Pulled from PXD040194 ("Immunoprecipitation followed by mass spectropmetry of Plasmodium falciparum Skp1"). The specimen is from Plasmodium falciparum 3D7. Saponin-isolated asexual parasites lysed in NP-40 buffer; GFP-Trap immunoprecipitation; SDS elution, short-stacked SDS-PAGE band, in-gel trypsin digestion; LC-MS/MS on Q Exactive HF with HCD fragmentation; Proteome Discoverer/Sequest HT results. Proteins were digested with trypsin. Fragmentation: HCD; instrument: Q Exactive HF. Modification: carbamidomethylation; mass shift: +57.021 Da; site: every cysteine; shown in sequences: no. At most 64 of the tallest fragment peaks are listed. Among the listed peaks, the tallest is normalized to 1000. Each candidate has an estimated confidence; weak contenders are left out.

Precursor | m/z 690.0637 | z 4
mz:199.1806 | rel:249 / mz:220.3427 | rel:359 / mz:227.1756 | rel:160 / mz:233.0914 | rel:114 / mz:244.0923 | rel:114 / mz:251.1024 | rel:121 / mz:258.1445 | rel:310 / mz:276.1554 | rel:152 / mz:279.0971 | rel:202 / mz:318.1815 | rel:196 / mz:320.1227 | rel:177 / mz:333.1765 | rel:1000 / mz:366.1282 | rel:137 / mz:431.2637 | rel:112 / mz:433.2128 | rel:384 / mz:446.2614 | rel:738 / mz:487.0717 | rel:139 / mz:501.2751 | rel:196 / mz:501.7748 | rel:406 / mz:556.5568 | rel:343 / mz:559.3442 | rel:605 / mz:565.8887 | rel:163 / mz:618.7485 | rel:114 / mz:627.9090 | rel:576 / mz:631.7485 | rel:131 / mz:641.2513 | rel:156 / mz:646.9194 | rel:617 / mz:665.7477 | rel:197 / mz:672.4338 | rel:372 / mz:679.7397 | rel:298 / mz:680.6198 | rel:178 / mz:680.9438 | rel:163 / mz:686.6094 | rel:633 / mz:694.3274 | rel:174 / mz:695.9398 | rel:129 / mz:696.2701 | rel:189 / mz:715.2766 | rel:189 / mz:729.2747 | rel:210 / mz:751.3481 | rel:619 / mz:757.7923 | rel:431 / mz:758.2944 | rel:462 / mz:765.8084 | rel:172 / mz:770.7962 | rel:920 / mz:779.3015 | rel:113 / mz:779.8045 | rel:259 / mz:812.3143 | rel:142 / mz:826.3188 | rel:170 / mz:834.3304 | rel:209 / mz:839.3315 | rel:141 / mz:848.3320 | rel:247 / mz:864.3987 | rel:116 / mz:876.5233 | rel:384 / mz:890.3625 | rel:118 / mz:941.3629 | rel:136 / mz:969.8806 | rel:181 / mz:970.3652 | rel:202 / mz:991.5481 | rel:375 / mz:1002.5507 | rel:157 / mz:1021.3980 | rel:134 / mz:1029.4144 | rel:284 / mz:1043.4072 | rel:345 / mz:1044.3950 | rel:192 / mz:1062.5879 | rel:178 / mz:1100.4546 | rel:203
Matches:
  YDSVHGQFPCEVTHADGFLLIGEK, carrying a calcium ion in place of two protons (+37.947 Da) at an undetermined site (strong)
Source protein: Glyceraldehyde-3-phosphate dehydrogenase (PF3D7_1462800, Q8IKK7)
Organism: Plasmodium falciparum
Marked peaks: 333.18: y3; 770.80: b13-H2O^2; 446.26: y4; 646.92: b17^3; 559.34: y5; 627.91: b16^3; 876.52: y8; 991.55: y9; 672.43: y6; 1043.41: b18^2; 258.14: y2-H2O; 679.74: b11^2; 779.80: b13^2; 199.18: internal LL-CO; 848.33: b14^2; 729.27: b12^2; 279.10: b2; 318.18: internal GFL; 696.27: b18^3+i; 969.88: b17^2; 1062.59: y10; 320.12: internal DGF; 565.89: b14^3; 227.18: internal LL; 276.16: y2; 839.33: b14-H2O^2; 366.13: b3; 941.36: b16^2; 695.94: b18^3; 251.10: a2; 244.09: internal ADG; 431.26: internal GFLL